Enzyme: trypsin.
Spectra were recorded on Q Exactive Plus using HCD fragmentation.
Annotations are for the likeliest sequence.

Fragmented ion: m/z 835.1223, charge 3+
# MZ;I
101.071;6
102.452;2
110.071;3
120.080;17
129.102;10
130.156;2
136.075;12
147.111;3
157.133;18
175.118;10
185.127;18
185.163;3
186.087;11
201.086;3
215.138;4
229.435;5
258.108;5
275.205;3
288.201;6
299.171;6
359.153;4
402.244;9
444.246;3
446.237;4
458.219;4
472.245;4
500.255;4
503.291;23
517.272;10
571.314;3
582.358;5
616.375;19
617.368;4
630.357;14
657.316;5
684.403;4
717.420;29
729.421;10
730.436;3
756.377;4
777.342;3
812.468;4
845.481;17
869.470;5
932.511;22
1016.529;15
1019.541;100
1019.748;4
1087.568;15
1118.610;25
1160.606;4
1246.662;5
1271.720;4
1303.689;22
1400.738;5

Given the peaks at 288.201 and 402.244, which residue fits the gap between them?
gap=114.043; residue=asparagine (N); residue mass=114.043

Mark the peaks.
175.12 = y1 | 288.20 = y2 | 402.24 = y3 | 503.29 = y4 | 616.38 = y5 | 717.42 = y6 | 845.48 = y7 | 932.51 = y8 | 1019.54 = y9 | 1118.61 = y10 | 1246.66 = y11 | 1303.69 = y12 | 446.24 = b4 | 517.27 = b5 | 630.36 = b6 | 729.42 = b7 | 1016.53 = b10 | 1087.57 = b11 | 812.47 = b8-H2O | 157.13 = internal AL-CO | 185.13 = internal AL | 186.09 = internal GQ | 201.09 = internal EA | 215.14 = internal TL | 258.11 = internal GEA | 299.17 = internal GIQ | 359.15 = internal TGEA | 444.25 = internal QTLT | 101.07 = imm(Q) | 120.08 = imm(F)

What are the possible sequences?
FGIQALVTGEALGQVSSQTLTNLR - almost certain, 99%

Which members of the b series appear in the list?
b4, b5, b6, b7, b10 and b11.

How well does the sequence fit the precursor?
A theoretical m/z of 835.1220 puts the error at +0.3 ppm.

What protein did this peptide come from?
tRNA sulfurtransferase (thiI, Q9KTK8), residues 279 to 302.

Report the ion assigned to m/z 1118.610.
The ion y10 accounts for m/z 1118.610: the last 10 residues (VSSQTLTNLR), charge 1+.